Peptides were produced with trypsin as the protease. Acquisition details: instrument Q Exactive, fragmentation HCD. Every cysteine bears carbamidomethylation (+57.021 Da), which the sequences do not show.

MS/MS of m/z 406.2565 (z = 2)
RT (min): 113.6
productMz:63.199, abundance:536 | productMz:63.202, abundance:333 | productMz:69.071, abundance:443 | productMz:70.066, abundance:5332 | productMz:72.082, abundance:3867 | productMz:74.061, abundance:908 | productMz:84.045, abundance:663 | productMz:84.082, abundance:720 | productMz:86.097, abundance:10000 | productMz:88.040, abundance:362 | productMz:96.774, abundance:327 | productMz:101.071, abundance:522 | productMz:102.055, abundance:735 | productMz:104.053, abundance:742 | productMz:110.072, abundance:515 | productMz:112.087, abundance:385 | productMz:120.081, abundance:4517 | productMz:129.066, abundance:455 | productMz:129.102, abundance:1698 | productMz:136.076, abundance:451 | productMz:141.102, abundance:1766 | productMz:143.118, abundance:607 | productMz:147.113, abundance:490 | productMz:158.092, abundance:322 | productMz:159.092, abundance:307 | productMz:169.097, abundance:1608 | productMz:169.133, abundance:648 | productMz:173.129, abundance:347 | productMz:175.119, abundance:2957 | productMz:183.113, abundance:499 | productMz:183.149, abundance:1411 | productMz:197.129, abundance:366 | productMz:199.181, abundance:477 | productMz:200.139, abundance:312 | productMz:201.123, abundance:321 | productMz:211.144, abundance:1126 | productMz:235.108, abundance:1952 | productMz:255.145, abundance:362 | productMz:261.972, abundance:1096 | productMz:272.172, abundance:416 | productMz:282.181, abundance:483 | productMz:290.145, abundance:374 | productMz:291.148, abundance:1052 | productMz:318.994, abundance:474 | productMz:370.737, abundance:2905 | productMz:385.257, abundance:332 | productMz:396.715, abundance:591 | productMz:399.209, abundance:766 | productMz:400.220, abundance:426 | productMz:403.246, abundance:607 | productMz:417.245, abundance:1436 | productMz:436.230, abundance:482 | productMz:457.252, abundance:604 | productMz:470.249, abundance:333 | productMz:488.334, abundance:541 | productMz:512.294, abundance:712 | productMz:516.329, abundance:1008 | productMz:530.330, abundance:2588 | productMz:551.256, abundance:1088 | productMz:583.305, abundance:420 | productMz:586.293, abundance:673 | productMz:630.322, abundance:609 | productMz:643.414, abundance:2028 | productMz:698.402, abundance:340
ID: APLILER
How sure: fairly high
Modified residues: none | Molecular formula: C37H66N10O10 | Theoretical neutral mass: 810.4963 Da | Precursor error: +2.6 ppm | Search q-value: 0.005 | Precursor neutral mass: 810.498 Da | Residues whose order the peaks leave open: L5-E6
Ions assigned: 70.066: immonium P, 84.045: immonium E-H2O, 86.097: immonium L/I, 102.055: immonium E, 112.087: immonium R-NH3, 141.102: a2+, 158.092: y1-NH3+, 169.097: b2+, 175.119: y1+, 183.149: internal PL-CO, 211.144: internal PL, 282.181: b3+, 370.737: y6++, 400.220: y3-NH3+, 417.245: y3+, 530.330: y4+, 643.414: y5+